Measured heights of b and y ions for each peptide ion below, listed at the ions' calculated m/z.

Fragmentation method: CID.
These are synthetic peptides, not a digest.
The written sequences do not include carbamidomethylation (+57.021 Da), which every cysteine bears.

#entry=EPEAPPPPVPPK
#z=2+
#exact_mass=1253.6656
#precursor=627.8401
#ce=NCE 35
          Peak m/z Relative intensity                Ion
           227.103                  2                 b2
           244.166                 13                 y2
           317.700                  9               y6++
           341.218                250                 y3
           356.145                  3                 b3
           366.226                  5               y7++
           414.753                287               y8++
           427.182                 35                 b4
           440.287                  2                 y4
           450.271                 17               y9++
           514.792                 29              y10++
           524.235                  2                 b5
           537.340                  8                 y5
           563.319                  3              y11++
           621.288                  1                 b6
           634.392                 18                 y6
           718.341                  1                 b7
           731.445                104                 y7
           828.498               1000                 y8
           899.535                 24                 y9
           914.462                 21                 b9
          1011.515                  1                b10
          1028.578                  6                y10
          1108.567                  1                b11
          1125.630                  1                y11

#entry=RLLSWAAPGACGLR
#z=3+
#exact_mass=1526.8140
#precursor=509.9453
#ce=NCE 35
          Peak m/z Relative intensity                Ion
           173.116                  1               y3++
           175.119                 10                 y1
           192.142                  1               b3++
           253.131                  3               y4++
           270.192                  2                 b2
           288.203                  9                 y2
           288.650                  9               y5++
           317.160                  1               y6++
           328.698                  7               b5++
           345.224                 19                 y3
           364.216                114               b6++
           365.687               1000               y7++
           383.277                  8                 b3
           399.735                590               b7++
           401.205                 93               y8++
           436.724                 10               y9++
           448.261                 37               b8++
           470.309                  6                 b4
           476.772                 31               b9++
           505.255                 17                 y4
           512.290                  1              b10++
           529.764                  2              y10++
           573.280                  4              y11++
           576.292                 23                 y5
           592.306                 29              b11++
           620.816                 11              b12++
           633.314                 48                 y6
           656.388                 25                 b5
           677.358                 37              b13++
           686.364                  4              y13++
           727.425                140                 b6
           730.366                480                 y7
           798.462                463                 b7
           801.404                 26                 y8
           872.441                  4                 y9
           952.536                  1                 b9
          1023.573                  1                b10
          1240.625                  1                b12

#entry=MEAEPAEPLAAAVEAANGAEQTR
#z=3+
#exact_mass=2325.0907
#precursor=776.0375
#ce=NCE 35
          Peak m/z Relative intensity                Ion
           261.090                 24                 b2
           267.138                  7               y4++
           276.167                 33                 y2
           331.167                 20               y6++
           332.127                 38                 b3
           388.188                 28               y7++
           404.225                 48                 y3
           423.707                 23               y8++
           459.225                  9               y9++
           461.170                 72                 b4
           533.268                 90                 y4
           558.223                 39                 b5
           573.281                 22              y11++
           604.305                 70                 y5
           608.799                 29              y12++
           629.260                 49                 b6
           644.318                 64              y13++
           661.326                145                 y6
           679.837                 52              y14++
           736.379                 72              y15++
           758.303               1000                 b7
           784.905                 13              y16++
           846.406                347                 y8
           849.426                 42              y17++
           855.355                 41                 b8
           884.945                 11              y18++
           917.444                 38                 y9
           933.471                 50              y19++
           968.439                 84                 b9
           997.993                 42              y20++
          1033.511                 62              y21++
          1039.476                 29                b10
          1046.486                 54                y10
          1098.032                 37              y22++
          1110.514                 59                b11
          1145.555                 21                y11
          1181.551                 54                b12
          1216.592                  2                y12
          1280.619                 47                b13
          1287.629                  5                y13
          1358.666                  3                y14
          1409.662                  5                b14
          1480.699                  9                b15
          1551.736                  5                b16

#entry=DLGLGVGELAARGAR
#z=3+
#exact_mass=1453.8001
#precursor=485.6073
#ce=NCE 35
          Peak m/z Relative intensity                Ion
           175.119                  2                 y1
           229.118                111                 b2
           230.143                 11               y4++
           246.156                  1                 y2
           265.662                 13               y5++
           286.140                 97                 b3
           301.180                  9               y6++
           303.178                  5                 y3
           357.722                  9               y7++
           399.224                145                 b4
           422.243                 18               y8++
           450.754                254               y9++
           456.245                 29                 b5
           459.279                  2                 y4
           500.288                 81              y10++
           528.799                452              y11++
           555.314                 57                 b6
           576.822                  7              b12++
           585.341                 74              y12++
           601.353                  1                 y6
           605.333                  3              b13++
           612.335                  5                 b7
           613.852               1000              y13++
           640.852                 20              b14++
           670.394                  5              y14++
           714.437                  1                 y7
           741.378                  2                 b8
           843.480                  2                 y8
           854.462                  2                 b9
           900.501                  1                 y9
           925.499                  2                b10
           996.536                  1                b11

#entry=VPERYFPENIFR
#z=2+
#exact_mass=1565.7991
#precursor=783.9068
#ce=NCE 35
          Peak m/z Relative intensity                Ion
           322.187                 30                 y2
           326.171                 13                 b3
           396.706                  3               b6++
           435.271                 28                 y3
           445.232                  6               b7++
           461.743                  3               y7++
           482.272                 97                 b4
           509.753                 11               b8++
           543.274                  9               y8++
           549.314                445                 y4
           566.775                 60               b9++
           621.325                881               y9++
           623.317                 53              b10++
           645.336                 56                 b5
           678.357                 24                 y5
           685.846                 93              y10++
           696.851                 13              b11++
           734.373                119              y11++
           775.410               1000                 y6
           792.404                128                 b6
           889.457                 16                 b7
           922.478                250                 y7
          1018.499                394                 b8
          1085.542                404                 y8
          1132.542                100                 b9
          1241.643                  7                 y9
          1245.626                107                b10
          1370.685                  3                y10
          1392.695                180                b11
          1467.738                  1                y11

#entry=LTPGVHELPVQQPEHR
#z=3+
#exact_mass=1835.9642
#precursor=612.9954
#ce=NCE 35
          Peak m/z Relative intensity                Ion
           175.119                 16                 y1
           215.139                 66                 b2
           221.114                  2               y3++
           269.640                 44               y4++
           303.174                  4               b6++
           312.178                160                 y2
           312.192                160                 b3
           369.213                  5                 b4
           397.699                 28               y6++
           424.237                 26               b8++
           441.220                115                 y3
           447.233                  5               y7++
           468.282                 20                 b5
           495.759                288               y8++
           522.298                 22              b10++
           538.273                312                 y4
           552.301                102               y9++
           586.327                 67              b11++
           616.823                  7              y10++
           650.356                 44              b12++
           666.332                109                 y5
           685.352                133              y11++
           698.883                  5              b13++
           734.383                 20                 b7
           734.886                 20              y12++
           763.397                 35              y13++
           763.404                 35              b14++
           794.390                 73                 y6
           811.924               1000              y14++
           831.934                 25              b15++
           847.467                 23                 b8
           862.447                 21              y15++
           893.459                 12                 y7
           944.520                  3                 b9
           990.512                 55                 y8
          1043.588                 14                b10
          1103.596                  5                 y9
          1171.647                  8                b11
          1232.638                  2                y10
          1299.706                  4                b12